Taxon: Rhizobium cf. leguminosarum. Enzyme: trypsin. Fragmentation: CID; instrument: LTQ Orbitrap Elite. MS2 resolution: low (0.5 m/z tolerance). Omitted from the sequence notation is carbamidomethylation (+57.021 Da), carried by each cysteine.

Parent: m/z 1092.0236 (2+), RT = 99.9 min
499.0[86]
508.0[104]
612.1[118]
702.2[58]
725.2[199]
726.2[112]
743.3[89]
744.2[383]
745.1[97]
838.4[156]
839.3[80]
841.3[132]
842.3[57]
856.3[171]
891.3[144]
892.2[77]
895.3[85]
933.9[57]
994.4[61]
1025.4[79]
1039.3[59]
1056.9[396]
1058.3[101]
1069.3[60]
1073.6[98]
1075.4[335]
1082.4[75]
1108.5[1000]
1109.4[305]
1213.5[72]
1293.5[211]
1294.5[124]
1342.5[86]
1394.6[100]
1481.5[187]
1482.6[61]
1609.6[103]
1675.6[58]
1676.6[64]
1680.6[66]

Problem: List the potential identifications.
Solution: MNAWAQSTGQPGLGYIFWR
Confidence in the match: 99%

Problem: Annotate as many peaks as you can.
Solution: 508.0 y3, 702.2 b6, 841.3 y6, 842.3 y6 13C, 933.9 y16²⁺, 994.4 y8-NH3, 1058.3 b10-NH3, 1075.4 b10, 1108.5 y9, 1109.4 y9 13C, 1293.5 y11, 1294.5 y11 13C, 1342.5 b13, 1394.6 y12, 1481.5 y13, 1482.6 y13 13C, 1609.6 y14, 1675.6 b16, 1676.6 b16 13C, 1680.6 y15

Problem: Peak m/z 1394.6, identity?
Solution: The ion y12 accounts for m/z 1394.6: the last 12 residues (TGQPGLGYIFWR), charge 1+.